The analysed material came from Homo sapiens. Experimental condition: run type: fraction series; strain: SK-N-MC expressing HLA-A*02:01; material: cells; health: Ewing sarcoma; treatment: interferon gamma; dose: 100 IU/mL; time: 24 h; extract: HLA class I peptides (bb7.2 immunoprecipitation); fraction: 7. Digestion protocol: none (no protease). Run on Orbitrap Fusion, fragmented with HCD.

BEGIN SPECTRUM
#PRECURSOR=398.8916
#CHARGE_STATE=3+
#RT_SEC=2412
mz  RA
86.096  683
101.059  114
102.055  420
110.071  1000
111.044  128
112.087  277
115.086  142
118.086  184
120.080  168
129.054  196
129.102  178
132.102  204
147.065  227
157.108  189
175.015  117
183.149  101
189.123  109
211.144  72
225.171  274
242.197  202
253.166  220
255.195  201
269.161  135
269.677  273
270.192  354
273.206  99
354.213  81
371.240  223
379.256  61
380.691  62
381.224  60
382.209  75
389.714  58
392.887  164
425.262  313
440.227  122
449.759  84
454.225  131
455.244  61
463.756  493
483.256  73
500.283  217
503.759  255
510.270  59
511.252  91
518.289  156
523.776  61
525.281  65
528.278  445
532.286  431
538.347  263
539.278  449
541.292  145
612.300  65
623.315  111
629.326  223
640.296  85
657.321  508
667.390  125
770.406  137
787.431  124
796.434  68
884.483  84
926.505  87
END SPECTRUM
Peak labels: 132.10 (y1 +L), 269.16 (y2 +H), 425.26 (y3 +R), 538.35 (y4 +I), 269.68 (y4^2), 667.39 (y5 +E), 796.43 (y6 +E), 270.19 (b2 +RL), 528.28 (b4 +EE), 657.32 (b5 +E), 770.41 (b6 +I), 926.51 (b7 +R), 463.76 (b7^2), 532.29 (b8^2 +H), 389.71 (y6-18^2), 253.17 (b2-17), 381.22 (b3-18), 382.21 (b3-17), 510.27 (b4-18), 511.25 (b4-17), 640.30 (b5-17), 455.24 (b7-17^2), 523.78 (b8-17^2), 242.20 (a2), 371.24 (a3), 500.28 (a4), 629.33 (a5), 392.89 (parent-18^3), 86.10 (immonium L/I), 102.06 (immonium E), 110.07 (immonium H), 112.09 (immonium R-17)
Top candidate: RLEEEIRHL
Chance of being right: 0.99
Modified residues: none | Formula: C51H87N17O16 | Cleavages seen: 7 of 8 | From protein: Desmin (DES, P17661) | Measured neutral mass: 1193.653 Da | Order not shown by the fragments: R1-L2